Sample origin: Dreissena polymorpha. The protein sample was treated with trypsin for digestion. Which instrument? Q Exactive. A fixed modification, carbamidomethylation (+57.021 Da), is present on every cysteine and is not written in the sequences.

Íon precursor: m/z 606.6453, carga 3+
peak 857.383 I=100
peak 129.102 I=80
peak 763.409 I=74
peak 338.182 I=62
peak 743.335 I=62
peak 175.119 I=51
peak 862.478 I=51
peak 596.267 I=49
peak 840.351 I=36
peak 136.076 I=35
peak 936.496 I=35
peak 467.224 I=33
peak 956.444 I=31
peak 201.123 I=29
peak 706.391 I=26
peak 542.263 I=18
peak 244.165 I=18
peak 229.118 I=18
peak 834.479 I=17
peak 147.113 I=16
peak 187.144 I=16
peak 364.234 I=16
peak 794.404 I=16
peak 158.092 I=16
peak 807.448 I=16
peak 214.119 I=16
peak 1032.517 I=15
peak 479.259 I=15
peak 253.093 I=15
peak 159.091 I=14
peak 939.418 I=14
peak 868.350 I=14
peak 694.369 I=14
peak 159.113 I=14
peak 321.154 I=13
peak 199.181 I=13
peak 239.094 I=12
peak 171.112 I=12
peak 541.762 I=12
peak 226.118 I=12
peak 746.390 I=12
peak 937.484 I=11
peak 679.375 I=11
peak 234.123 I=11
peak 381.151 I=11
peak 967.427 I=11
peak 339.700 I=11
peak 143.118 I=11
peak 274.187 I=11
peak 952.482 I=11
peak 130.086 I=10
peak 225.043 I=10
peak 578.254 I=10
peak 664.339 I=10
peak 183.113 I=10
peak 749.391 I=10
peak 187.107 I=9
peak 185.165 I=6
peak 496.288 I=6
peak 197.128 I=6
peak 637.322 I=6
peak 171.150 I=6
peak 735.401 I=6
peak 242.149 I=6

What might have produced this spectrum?
LLHDQVGVVNFEEYR
Match confidence: confident

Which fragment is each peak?
175.12 y1
338.18 y2
467.22 y3
596.27 y4
743.34 y5
857.38 y6
956.44 y7
364.23 b3
479.26 b4
706.39 b6
763.41 b7
862.48 b8
158.09 y1-NH3
321.15 y2-NH3
578.25 y4-H2O
840.35 y6-NH3
939.42 y7-NH3
746.39 b7-NH3
199.18 a2
834.48 a8
214.12 int VN
253.09 int HD
381.15 int HDQ
136.08 Imm-Y

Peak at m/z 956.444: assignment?
The peak at m/z 956.444 belongs to y7, i.e. the last 7 residues (VNFEEYR), charge 1+.

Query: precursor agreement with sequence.
Calculated m/z: 606.6442; error: +1.8 ppm.

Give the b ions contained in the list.
b3, b4, b6, b7 and b8.

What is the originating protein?
Coatomer subunit alpha (DPMN_160863, A0A9D4ENX9), residues 1003 to 1017 (other genes whose proteins hold it: 1).